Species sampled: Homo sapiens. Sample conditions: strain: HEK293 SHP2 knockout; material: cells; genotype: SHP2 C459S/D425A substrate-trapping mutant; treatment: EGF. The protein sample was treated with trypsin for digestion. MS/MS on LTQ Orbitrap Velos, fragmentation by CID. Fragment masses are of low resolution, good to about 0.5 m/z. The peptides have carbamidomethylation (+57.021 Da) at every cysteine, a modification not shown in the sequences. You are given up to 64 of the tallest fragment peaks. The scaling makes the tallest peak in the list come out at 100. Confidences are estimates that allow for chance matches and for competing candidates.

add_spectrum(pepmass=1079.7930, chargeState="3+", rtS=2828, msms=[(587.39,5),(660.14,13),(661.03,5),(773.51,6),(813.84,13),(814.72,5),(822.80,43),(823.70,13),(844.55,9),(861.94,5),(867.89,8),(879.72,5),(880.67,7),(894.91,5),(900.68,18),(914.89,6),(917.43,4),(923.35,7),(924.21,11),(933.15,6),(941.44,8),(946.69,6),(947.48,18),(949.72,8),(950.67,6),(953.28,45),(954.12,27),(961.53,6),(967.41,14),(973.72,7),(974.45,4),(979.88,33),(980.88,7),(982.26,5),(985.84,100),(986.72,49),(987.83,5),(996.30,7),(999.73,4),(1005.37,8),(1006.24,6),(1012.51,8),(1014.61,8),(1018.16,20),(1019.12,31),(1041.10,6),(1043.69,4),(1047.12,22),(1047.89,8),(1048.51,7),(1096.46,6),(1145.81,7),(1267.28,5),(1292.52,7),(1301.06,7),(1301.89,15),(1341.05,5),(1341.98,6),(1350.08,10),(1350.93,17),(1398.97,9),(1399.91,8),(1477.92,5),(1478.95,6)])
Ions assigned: y5 at 587.39, y7 +GE at 773.51, y8 +A at 844.55, y10 +AQ at 1043.69, y13 2+ +STS at 660.14, y16 2+ +PLD at 822.80, y24 2+ at 1350.08, y24 3+ at 900.68, y25 2+ +P at 1398.97, y24-H3PO4 2+ at 1301.06, y24-H3PO4 3+ at 867.89, y16-H2O 2+ or y16-NH3 2+ at 813.84, prec-H3PO4 3+ at 1047.12
Candidates:
1. IAPCPS[Phospho]QDS[Phospho]LYSDPLDSTSAQAGEGVQRK (confidence 50%)
2. IAPCPS[Phospho]QDSLY[Phospho]SDPLDSTSAQAGEGVQRK (confidence 15%)
3. IAPCPS[Phospho]QDSLYS[Phospho]DPLDSTSAQAGEGVQRK (confidence 15%)
4. IAPCPSQDS[Phospho]LY[Phospho]SDPLDSTSAQAGEGVQRK (confidence 10%)
The site of the modification is ambiguous.